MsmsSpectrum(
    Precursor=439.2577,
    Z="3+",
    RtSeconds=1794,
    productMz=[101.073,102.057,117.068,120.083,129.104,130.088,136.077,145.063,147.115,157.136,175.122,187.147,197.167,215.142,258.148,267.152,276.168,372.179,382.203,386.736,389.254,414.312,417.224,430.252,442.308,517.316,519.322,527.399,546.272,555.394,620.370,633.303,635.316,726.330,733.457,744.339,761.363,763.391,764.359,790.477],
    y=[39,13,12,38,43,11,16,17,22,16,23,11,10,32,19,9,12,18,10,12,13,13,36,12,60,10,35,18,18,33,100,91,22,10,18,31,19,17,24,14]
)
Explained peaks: y1 +R (175.12), y3 +NQ (417.22), y4 +E (546.27), y5 +S (633.30), y6 +Q (761.36), b4 (442.31), b5 +I (555.39), y6-17 (744.34), y6-18(2+) (372.18), a4 (414.31), a5 (527.40), immonium Q (101.07), immonium E (102.06)
Top candidate: KVTLIQSENQR (fairly high)
Elemental formula: C55H98N18O19; Mass error: +19.5 ppm; Cleavages seen: 6 of 10; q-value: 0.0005; Measured neutral mass: 1314.751 Da

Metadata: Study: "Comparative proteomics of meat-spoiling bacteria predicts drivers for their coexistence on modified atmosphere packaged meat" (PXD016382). Sample conditions: material: bacterial cells; medium: meat simulation medium; time: exponential growth phase. Digestion enzyme: trypsin. Note that the data were acquired on Q Exactive HF-X with HCD fragmentation.